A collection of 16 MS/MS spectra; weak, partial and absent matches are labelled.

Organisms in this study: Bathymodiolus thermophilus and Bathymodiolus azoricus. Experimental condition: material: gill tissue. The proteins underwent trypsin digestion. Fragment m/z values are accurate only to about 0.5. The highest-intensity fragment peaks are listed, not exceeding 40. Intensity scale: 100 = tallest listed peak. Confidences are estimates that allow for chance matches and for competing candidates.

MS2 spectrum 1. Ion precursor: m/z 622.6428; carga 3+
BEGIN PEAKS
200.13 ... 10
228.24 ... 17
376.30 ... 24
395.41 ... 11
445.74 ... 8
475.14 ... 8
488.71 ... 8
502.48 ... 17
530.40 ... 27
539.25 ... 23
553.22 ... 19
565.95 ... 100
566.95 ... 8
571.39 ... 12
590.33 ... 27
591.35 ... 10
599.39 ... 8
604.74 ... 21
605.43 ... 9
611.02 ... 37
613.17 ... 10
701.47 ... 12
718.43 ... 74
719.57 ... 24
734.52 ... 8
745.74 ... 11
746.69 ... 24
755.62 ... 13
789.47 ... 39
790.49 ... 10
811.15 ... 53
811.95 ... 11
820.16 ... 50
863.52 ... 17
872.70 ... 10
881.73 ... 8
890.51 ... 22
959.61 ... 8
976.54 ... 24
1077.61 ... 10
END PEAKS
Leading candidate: NLETIYELTAQDVDNK (0.99)
Modified residues: none; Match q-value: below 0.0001
Assignments: b10-H2O²⁺ at 565.95 | y6 at 718.43 | y14-H2O²⁺ at 811.15 | y14²⁺ at 820.16 | y7 at 789.47 | y5 at 590.33 | b9-H2O²⁺ at 530.40 | y3 at 376.30 | b8 at 976.54 | y6 13C at 719.57 | b9²⁺ at 539.25 | y8 at 890.51 | b7 at 863.52 | b2 at 228.24 | y9²⁺ at 502.48 | y13²⁺ at 755.62 | y6-NH3 at 701.47 | b5 at 571.39 | y7²⁺ at 395.41 | y5 13C at 591.35 | b9 at 1077.61 | a2 at 200.13 | y7 13C at 790.49 | b8²⁺ at 488.71 | y8²⁺ at 445.74 | b6 at 734.52 | y4 at 475.14 | b8-NH3 at 959.61

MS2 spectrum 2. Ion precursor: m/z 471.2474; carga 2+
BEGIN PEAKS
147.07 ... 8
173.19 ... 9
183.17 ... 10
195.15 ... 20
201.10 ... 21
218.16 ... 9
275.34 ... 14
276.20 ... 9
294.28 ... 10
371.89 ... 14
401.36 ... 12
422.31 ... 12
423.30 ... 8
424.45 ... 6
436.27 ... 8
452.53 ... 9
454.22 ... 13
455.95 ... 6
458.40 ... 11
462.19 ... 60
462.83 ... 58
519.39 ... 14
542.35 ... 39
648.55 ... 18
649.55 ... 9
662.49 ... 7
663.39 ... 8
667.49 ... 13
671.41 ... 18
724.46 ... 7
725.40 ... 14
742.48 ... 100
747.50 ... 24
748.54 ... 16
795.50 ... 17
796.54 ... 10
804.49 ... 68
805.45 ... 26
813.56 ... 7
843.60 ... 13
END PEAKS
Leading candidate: HGVEMIGAK (0.99)
Modified residues: none; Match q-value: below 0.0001
Assignments: y8 at 804.49 | parent-H2O²⁺ at 462.19 | y8 13C at 805.45 | y7 at 747.50 | b2 at 195.15 | y6 at 648.55 | b8 at 795.50 | y5 at 519.39 | y3 at 275.34 | b6 at 667.49 | b8 13C at 796.54 | b3 at 294.28 | y6 13C at 649.55 | y2 at 218.16 | y1 at 147.07 | b7 at 724.46

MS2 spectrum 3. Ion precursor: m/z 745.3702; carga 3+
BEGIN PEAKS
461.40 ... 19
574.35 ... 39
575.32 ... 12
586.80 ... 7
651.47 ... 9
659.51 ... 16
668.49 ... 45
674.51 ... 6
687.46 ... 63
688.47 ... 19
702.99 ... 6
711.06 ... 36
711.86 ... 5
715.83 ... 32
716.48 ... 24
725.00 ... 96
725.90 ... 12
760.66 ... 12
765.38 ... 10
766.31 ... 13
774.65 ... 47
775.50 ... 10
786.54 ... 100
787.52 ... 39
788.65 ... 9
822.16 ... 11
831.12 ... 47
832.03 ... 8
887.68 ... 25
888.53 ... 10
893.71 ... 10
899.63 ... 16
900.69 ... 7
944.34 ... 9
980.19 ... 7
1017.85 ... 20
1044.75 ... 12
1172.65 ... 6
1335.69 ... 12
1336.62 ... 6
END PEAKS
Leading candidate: AEFTPHTDTGDYIVIINAEK (0.99)
Modified residues: none; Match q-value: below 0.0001
Assignments: y7 at 786.54 | b13²⁺ at 725.00 | y6 at 687.46 | b14²⁺ at 774.65 | b15²⁺ at 831.12 | b12²⁺ or y12²⁺ at 668.49 | y7 13C at 787.52 | y5 at 574.35 | b13-H2O²⁺ or y19-H2O³⁺ at 715.83 | b16²⁺ at 887.68 | y18²⁺ at 1017.85 | y6 13C at 688.47 | y4 at 461.40 | y8 at 899.63 | b12-H2O²⁺ or y12-H2O²⁺ at 659.51 | b19²⁺ or y9-H2O at 1044.75 | y12 or b12 at 1335.69 | y5 13C at 575.32 | b15-H2O²⁺ at 822.16 | y16²⁺ at 893.71 | b14-H2O²⁺ at 765.38 | y17²⁺ or b17²⁺ at 944.34 | b11²⁺ at 586.80 | b18²⁺ at 980.19 | y8 13C at 900.69 | b11 at 1172.65

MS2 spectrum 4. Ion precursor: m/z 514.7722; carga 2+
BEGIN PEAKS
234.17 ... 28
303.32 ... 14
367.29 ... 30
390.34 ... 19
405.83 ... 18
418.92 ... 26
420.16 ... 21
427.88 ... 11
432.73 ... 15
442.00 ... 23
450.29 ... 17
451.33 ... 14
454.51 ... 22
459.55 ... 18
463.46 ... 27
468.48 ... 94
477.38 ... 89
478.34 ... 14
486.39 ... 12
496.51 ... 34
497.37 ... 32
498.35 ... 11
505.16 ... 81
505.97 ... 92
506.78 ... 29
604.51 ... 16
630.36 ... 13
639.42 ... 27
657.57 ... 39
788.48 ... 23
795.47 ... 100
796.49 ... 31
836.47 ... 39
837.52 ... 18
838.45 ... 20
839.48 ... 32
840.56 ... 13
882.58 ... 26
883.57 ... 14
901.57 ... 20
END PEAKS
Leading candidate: TSHITVGVSAG (0.95)
Modified residues: none; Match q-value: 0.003
Assignments: b8 at 795.47 | parent-H2O²⁺ at 505.97 | b10²⁺ at 477.38 | b8 13C at 796.49 | y3 at 234.17 | b6 at 639.42 | b9 at 882.58 | b9²⁺ at 442.00 | y5 at 390.34 | b9 13C at 883.57 | y9 at 840.56

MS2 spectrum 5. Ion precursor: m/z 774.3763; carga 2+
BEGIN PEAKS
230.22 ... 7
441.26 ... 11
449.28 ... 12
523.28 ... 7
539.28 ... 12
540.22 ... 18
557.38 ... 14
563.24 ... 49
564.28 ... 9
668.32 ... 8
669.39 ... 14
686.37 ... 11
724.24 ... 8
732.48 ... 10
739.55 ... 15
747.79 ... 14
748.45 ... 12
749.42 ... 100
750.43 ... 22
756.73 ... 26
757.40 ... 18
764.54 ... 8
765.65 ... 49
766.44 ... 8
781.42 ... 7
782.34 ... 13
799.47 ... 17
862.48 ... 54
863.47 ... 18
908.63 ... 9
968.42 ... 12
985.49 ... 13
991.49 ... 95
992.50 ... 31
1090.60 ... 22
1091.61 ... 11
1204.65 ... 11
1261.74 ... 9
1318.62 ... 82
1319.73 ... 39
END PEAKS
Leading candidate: TQGGNVEIWNTNSK (0.99)
Modified residues: none; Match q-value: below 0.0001
Assignments: y6 at 749.42 | y8 at 991.49 | y12 at 1318.62 | y7 at 862.48 | y5 at 563.24 | parent-H2O²⁺ at 765.65 | y12 13C at 1319.73 | y8 13C at 992.50 | y9 at 1090.60 | y6 13C at 750.43 | b6-NH3 at 540.22 | y7 13C at 863.47 | b8 at 799.47 | b7-NH3 at 669.39 | b6 at 557.38 | b8-NH3 at 782.34 | b9 at 985.49 | b9-NH3 at 968.42 | b6-H2O at 539.28 | y4 at 449.28 | b5-NH3 at 441.26 | y10 at 1204.65 | y9 13C at 1091.61 | b7 at 686.37 | y5 13C at 564.28 | y11 at 1261.74 | b7-H2O at 668.32 | b2 at 230.22 | b8-H2O at 781.42

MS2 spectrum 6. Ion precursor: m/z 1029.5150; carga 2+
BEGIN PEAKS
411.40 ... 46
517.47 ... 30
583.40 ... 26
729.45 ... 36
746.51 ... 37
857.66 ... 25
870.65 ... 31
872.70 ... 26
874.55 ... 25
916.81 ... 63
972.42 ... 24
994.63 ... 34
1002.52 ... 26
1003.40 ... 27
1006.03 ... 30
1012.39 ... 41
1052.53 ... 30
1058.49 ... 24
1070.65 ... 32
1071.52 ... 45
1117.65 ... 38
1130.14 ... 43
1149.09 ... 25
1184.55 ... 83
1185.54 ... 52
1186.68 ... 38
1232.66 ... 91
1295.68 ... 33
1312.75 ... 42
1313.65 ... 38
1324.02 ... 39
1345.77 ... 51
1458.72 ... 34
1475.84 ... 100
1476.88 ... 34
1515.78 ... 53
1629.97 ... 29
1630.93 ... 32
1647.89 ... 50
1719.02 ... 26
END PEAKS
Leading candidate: INIELYQNTVNDMVTYK (0.90)
Modified residues: none; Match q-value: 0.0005
Assignments: y12 at 1475.84 | y10 at 1184.55 | y10 13C at 1185.54 | b14 at 1647.89 | y3 at 411.40 | y11 at 1312.75 | y11 13C at 1313.65 | b6 at 746.51 | b6-NH3 at 729.45 | y12 13C at 1476.88 | y9 at 1070.65 | b14-NH3 at 1630.93 | y7 at 870.65 | y9-H2O at 1052.53 | b14-H2O at 1629.97 | b5 at 583.40 | b7 at 874.55 | b7-NH3 at 857.66

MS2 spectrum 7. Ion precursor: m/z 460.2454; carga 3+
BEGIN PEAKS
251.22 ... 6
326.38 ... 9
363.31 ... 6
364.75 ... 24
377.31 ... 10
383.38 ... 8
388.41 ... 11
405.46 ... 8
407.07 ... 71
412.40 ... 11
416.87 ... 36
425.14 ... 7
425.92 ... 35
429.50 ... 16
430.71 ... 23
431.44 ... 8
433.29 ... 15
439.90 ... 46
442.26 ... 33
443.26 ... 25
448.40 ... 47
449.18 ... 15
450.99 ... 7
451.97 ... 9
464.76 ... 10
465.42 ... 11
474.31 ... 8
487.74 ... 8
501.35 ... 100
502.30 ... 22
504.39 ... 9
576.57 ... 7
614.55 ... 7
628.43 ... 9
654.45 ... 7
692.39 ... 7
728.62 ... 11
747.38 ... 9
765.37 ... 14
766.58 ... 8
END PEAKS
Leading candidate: EGTYAENIIQIK (0.99)
Modified residues: none; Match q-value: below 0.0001
Assignments: y4 at 501.35 | b8²⁺ at 439.90 | y6²⁺ at 364.75 | y4 13C at 502.30 | y7²⁺ at 429.50 | b4-H2O at 433.29 | b7 at 765.37 | y6 at 728.62 | y3 at 388.41 | y8²⁺ at 464.76 | b7-H2O at 747.38 | b6²⁺ at 326.38 | b7²⁺ at 383.38 | y5 at 614.55 | y4²⁺ at 251.22

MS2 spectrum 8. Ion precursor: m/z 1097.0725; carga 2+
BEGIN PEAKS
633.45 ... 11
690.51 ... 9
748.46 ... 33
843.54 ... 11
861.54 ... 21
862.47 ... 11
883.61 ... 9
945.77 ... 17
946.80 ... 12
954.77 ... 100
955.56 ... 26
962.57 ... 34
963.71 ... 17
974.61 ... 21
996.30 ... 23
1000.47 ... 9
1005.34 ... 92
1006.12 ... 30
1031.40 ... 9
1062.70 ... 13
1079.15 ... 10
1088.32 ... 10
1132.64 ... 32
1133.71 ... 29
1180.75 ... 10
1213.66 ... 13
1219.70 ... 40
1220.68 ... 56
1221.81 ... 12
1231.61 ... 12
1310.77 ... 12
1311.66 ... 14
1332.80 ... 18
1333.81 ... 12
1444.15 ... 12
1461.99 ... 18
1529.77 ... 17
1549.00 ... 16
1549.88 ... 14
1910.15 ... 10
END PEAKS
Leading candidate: AITPDFSEISGLTIDGNTLTK (0.99)
Modified residues: none; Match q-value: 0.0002
Assignments: y18²⁺ at 954.77 | y19²⁺ at 1005.34 | y12 at 1219.70 | y9 at 962.57 | y7 at 748.46 | y11 at 1132.64 | y19-H2O²⁺ at 996.30 | y8 or b8 at 861.54 | b9 at 974.61 | y13 or b13 at 1332.80 | y14 at 1461.99 | y9 13C at 963.71 | y15 at 1549.00 | y15 13C at 1549.88 | b12-H2O at 1213.66 | b12 at 1231.61 | y6 at 633.45 | b8-H2O or y8-H2O at 843.54 | parent-H2O²⁺ at 1088.32

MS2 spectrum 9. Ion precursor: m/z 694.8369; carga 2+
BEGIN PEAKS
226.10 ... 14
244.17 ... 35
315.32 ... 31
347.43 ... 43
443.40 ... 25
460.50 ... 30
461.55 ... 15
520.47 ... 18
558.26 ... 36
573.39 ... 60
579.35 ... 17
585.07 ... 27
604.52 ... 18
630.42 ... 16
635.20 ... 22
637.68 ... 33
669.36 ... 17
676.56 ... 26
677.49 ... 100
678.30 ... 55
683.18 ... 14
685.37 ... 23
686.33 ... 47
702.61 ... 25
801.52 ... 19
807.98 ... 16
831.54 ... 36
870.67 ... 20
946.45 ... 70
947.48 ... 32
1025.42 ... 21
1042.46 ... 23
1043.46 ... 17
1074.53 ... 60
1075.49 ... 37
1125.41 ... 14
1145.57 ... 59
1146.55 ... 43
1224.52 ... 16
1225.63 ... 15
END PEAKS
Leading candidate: NEAQDENQITVK (0.99)
Modified residues: none; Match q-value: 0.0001
Assignments: y8 at 946.45 | y10²⁺ at 573.39 | y9 at 1074.53 | y10 at 1145.57 | y10 13C at 1146.55 | y3 at 347.43 | y9 13C at 1075.49 | b5 at 558.26 | y7 at 831.54 | b2 at 244.17 | y8 13C at 947.48 | b3 at 315.32 | y4 at 460.50 | b4 or y4-NH3 at 443.40 | y6 at 702.61 | b9 at 1042.46 | b9-NH3 at 1025.42 | b7 at 801.52 | b9 13C at 1043.46 | b6-H2O at 669.36 | b11-H2O at 1224.52 | b10-H2O at 1125.41 | b2-H2O at 226.10

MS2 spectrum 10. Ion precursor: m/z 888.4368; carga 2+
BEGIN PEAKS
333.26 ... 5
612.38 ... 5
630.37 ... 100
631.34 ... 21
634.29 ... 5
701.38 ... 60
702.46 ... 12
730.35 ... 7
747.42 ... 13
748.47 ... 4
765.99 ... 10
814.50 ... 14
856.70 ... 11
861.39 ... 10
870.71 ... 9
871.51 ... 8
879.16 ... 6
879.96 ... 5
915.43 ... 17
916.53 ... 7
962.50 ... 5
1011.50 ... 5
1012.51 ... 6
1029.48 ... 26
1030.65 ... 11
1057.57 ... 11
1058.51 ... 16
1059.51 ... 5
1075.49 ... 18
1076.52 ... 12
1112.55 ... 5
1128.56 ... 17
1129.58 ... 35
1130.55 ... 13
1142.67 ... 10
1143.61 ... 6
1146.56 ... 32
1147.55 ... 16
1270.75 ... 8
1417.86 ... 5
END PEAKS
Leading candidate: MNIM(ox)QLNTLAPAEGEK (0.95)
Modified residues: oxidation on M4; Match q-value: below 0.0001
Assignments: y6 at 630.37 | y7 at 701.38 | b10-NH3 at 1129.58 | b10 at 1146.56 | y10 at 1029.48 | y6 13C at 631.34 | b9 at 1075.49 | b10-H2O at 1128.56 | y9 at 915.43 | b10 13C at 1147.55 | b9-NH3 at 1058.51 | y8 at 814.50 | b6 at 747.42 | b10-NH3 13C at 1130.55 | b9 13C at 1076.52 | y7 13C at 702.46 | y10 13C at 1030.65 | b9-H2O at 1057.57 | b7 at 861.39 | y14²⁺ at 765.99 | y11 at 1142.67 | y12 at 1270.75 | y9 13C at 916.53 | b6-NH3 at 730.35 | y10-NH3 at 1012.51 | y11 13C at 1143.61 | y10-H2O at 1011.50 | b9-NH3 13C at 1059.51 | y13 at 1417.86 | y3 at 333.26 | y6-H2O at 612.38 | b5 at 634.29 | b8 at 962.50 | b6 13C at 748.47

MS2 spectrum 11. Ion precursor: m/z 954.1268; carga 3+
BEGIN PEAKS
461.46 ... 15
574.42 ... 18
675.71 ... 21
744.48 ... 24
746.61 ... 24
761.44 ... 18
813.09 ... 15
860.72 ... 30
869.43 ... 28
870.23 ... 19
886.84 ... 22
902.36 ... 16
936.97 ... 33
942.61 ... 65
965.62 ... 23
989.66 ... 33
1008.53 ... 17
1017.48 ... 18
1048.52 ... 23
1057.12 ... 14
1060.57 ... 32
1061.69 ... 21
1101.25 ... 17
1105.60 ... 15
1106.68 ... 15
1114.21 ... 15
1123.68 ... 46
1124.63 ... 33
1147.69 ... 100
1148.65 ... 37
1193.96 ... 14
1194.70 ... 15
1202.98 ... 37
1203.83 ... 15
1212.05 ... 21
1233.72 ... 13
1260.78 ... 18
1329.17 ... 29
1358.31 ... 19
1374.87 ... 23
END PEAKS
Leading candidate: SVNGVNASVLDYYQNIGTSENPVYEK (0.60)
Assignments: y10 at 1123.68 | y21²⁺ at 1202.98 | y10 13C at 1124.63 | b16-H2O²⁺ at 860.72 | b16²⁺ at 869.43 | y8 at 965.62 | y9-H2O at 1048.52 | b23²⁺ at 1212.05 | y19-H2O²⁺ at 1101.25 | y10-H2O at 1105.60

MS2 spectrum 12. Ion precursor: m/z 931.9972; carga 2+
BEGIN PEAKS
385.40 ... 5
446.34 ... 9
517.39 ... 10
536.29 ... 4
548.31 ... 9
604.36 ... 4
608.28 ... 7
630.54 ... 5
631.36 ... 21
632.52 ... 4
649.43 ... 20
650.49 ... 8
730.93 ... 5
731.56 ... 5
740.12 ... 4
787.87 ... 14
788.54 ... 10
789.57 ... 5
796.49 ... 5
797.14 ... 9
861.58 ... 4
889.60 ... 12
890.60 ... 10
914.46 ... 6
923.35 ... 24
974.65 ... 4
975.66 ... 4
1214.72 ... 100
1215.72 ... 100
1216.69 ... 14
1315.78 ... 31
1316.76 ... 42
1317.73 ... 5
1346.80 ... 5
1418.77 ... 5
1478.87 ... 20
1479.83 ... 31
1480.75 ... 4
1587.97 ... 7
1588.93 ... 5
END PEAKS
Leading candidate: DGVIYTPDLTSALAGITR (0.99)
Modified residues: none; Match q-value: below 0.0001
Assignments: b12-H2O at 1215.72 | y12 at 1214.72 | y13 at 1315.78 | parent-H2O²⁺ at 923.35 | b6-H2O at 631.36 | y14 at 1478.87 | b6 at 649.43 | b12-H2O 13C at 1216.69 | y9 at 889.60 | y5 at 517.39 | y8 at 788.54 | y4 at 446.34 | b5 at 548.31 | b6 13C at 650.49 | b16 at 1587.97 | b13 at 1346.80 | b4 at 385.40 | y8 13C at 789.57 | y6 at 630.54 | y14-H2O²⁺ at 730.93 | y15²⁺ at 796.49 | b16 13C at 1588.93 | y14²⁺ at 740.12 | b8 at 861.58 | b6-H2O 13C at 632.52 | b9 at 974.65

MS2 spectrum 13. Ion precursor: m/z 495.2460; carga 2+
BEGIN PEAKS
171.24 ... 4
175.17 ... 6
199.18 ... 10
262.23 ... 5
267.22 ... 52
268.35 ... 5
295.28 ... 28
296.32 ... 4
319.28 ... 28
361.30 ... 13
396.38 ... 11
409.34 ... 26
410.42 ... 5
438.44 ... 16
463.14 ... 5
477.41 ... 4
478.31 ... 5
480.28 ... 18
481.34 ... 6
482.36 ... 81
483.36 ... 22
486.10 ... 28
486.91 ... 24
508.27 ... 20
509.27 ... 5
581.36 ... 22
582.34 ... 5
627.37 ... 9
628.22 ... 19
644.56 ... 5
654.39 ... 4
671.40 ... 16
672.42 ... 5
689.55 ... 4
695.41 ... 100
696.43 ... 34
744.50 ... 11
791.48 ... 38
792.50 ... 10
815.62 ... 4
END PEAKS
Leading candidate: FFNVYGSR (0.99)
Modified residues: none; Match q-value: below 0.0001
Assignments: y6 at 695.41 | y4 at 482.36 | a2 at 267.22 | y6 13C at 696.43 | y3 at 319.28 | b2 at 295.28 | b3 at 409.34 | y5 at 581.36 | y4 13C at 483.36 | b4 at 508.27 | b5 at 671.40 | y1 at 175.17 | b4 13C at 509.27 | b3 13C at 410.42 | b5 13C at 672.42 | y2 at 262.23 | y5 13C at 582.34 | b5-NH3 at 654.39 | b7 at 815.62

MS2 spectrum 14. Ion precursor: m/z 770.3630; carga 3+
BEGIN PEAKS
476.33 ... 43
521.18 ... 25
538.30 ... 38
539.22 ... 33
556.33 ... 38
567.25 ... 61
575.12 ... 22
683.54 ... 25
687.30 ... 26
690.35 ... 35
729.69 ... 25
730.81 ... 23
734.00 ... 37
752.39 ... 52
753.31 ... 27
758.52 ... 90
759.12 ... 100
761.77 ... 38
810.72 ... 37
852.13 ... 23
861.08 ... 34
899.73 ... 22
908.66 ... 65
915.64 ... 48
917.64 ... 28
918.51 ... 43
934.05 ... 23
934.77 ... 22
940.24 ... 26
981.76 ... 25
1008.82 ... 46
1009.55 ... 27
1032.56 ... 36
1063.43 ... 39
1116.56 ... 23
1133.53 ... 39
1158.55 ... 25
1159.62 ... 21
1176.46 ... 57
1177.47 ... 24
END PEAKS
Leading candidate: LTDTGSSDNDGITNNNTITVEK (0.90)
Modified residues: none; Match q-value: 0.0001
Assignments: b18-H2O²⁺ at 908.66 | b12 at 1176.46 | y4 at 476.33 | y8 at 918.51 | b11 at 1063.43 | y10 at 1133.53 | b16²⁺ at 810.72 | y9 at 1032.56 | y6 at 690.35 | b17²⁺ at 861.08 | b18²⁺ at 917.64 | y18²⁺ at 940.24 | b14-H2O²⁺ at 687.30 | b12-H2O at 1158.55 | b12 13C at 1177.47 | b17-H2O²⁺ at 852.13 | y10-NH3 at 1116.56 | b12-H2O 13C at 1159.62

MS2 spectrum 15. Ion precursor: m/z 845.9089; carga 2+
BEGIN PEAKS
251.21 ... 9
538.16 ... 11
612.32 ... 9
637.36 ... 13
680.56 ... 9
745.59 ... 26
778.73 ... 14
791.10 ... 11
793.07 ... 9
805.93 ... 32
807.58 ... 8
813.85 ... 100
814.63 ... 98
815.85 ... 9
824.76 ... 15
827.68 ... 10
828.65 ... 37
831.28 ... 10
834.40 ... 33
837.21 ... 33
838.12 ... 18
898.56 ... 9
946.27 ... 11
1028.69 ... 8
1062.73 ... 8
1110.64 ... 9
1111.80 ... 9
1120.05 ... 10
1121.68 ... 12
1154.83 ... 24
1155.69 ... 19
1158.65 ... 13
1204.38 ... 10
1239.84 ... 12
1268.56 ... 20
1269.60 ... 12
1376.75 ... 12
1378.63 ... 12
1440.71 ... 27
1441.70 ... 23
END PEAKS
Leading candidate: HLGDDVNM(ox)LFSLADK (0.90)
Modified residues: oxidation on M8; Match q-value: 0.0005
Assignments: parent-H2O²⁺ at 837.21 | y13 at 1440.71 | y13 13C at 1441.70 | y11 at 1268.56 | b6 at 637.36 | b10 at 1158.65 | y11 13C at 1269.60 | b5 at 538.16 | b2 at 251.21 | b8 at 898.56 | y6 at 680.56

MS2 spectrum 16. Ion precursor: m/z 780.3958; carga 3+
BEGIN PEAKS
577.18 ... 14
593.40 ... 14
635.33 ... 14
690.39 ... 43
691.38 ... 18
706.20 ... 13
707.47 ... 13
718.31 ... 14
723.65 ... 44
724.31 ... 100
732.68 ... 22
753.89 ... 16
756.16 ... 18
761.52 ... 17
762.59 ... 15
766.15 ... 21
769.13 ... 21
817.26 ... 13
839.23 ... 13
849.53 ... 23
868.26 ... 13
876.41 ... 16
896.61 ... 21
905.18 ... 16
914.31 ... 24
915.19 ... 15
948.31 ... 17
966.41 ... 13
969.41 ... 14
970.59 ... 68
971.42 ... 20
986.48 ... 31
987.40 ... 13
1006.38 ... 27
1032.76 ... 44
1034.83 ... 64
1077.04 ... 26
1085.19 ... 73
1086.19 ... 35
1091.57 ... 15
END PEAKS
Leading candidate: GITGALELHLDKTNDAIADDEK (0.99)
Modified residues: none; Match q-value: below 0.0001
Assignments: y13²⁺ at 724.31 | y20²⁺ at 1085.19 | y17²⁺ at 970.59 | y19²⁺ at 1034.83 | b20²⁺ at 1032.76 | y6 at 690.39 | y18²⁺ at 1006.38 | y16²⁺ at 914.31 | y15²⁺ at 849.53 | b14²⁺ at 732.68 | y6 13C at 691.38 | y7 at 761.52 | y8 at 876.41 | y10 at 1091.57 | y5 at 577.18